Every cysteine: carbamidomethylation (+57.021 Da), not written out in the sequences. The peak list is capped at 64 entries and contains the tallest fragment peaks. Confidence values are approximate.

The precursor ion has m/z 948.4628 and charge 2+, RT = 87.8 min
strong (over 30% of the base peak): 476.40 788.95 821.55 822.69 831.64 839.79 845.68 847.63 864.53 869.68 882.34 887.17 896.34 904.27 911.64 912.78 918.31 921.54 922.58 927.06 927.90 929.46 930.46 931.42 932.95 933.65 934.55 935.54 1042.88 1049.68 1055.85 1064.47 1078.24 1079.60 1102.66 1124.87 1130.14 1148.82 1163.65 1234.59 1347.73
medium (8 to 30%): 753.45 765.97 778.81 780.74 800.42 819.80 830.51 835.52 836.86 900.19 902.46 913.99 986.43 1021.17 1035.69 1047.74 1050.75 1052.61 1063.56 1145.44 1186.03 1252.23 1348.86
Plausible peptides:
#1 YKAISEELDNALNDITS, probability 99%
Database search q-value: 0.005 | Termini: one end was not made by the enzyme | Residues the ladder does not order: Y1-I4, S5-E7, N13-S17
Interpreted peaks: b4 (476.40); b7 (821.55); y8-NH3 (830.51); y8 (847.63); b8 (934.55); b8 isotope (935.54); b9 (1049.68); b10 (1163.65); b11 (1234.59); b12 (1347.73); b12 isotope (1348.86)

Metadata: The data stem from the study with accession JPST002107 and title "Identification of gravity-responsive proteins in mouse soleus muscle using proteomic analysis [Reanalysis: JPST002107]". The sample was obtained from Mus musculus. Proteomic study of mouse soleus muscle under altered gravity (spaceflight, hypergravity and hindlimb unloading) to find gravity-responsive proteins linked to muscle and bone loss. Muscles from male C57BL/6J mice were analysed against matched controls, and soluble and insoluble protein fractions appear to have been measured separately. Digestion of the proteins employed trypsin. How were the spectra acquired? On LTQ Orbitrap Elite, using CID. MS2 resolution: low (0.5 m/z tolerance).